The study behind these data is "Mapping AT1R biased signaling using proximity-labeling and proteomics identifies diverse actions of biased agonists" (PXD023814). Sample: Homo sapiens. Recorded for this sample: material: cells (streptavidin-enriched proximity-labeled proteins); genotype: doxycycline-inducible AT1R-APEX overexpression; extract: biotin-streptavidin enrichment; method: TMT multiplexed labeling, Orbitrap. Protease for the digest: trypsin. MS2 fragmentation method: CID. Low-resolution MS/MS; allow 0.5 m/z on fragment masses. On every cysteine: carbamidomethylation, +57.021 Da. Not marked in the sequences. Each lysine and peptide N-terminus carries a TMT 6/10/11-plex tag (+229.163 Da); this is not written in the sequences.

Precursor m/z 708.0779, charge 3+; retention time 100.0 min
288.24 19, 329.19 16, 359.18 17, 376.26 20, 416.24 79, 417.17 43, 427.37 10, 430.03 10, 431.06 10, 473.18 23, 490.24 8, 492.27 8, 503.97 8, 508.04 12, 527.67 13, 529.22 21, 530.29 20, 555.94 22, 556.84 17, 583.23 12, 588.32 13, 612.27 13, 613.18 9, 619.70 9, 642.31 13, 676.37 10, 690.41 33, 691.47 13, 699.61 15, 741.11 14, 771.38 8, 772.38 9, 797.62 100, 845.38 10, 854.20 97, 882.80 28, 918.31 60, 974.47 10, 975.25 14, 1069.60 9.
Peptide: VPADLGAEAGLQQ[Deamidated]LLGALR
Match probability: 85%
Chemical formula: C91[13C]4H161N24[15N]O29
Precursor mass error: +5.7 ppm
From protein: Sepiapterin reductase (SPR, P35270)
Residues: 66-84
Taxon: Homo sapiens
Residues the ladder does not order: P2-D4, G6-A7, E8-A9, L11-Q12
Explained peaks:
288.24 19 (y2), 329.19 16 (b1), 359.18 17 (y3), 376.26 20 (unknown), 416.24 79 (y4), 417.17 43 (unknown), 427.37 10 (b7++), 430.03 10 (unknown), 431.06 10 (unknown), 473.18 23 (unknown), 490.24 8 (unknown), 492.27 8 (unknown), 503.97 8 (unknown), 508.04 12 (unknown), 527.67 13 (unknown), 529.22 21 (y5), 530.29 20 (unknown), 555.94 22 (b10++), 556.84 17 (unknown), 583.23 12 (unknown), 588.32 13 (unknown), 612.27 13 (b4), 613.18 9 (unknown), 619.70 9 (unknown), 642.31 13 (y6), 676.37 10 (b12++), 690.41 33 (y14-H2O++), 691.47 13 (unknown), 699.61 15 (y14++), 741.11 14 (b13++), 771.38 8 (y7), 772.38 9 (unknown), 797.62 100 (b14++), 845.38 10 (unknown), 854.20 97 (b15++), 882.80 28 (unknown), 918.31 60 (b17++), 974.47 10 (b18++), 975.25 14 (unknown), 1069.60 9 (y10).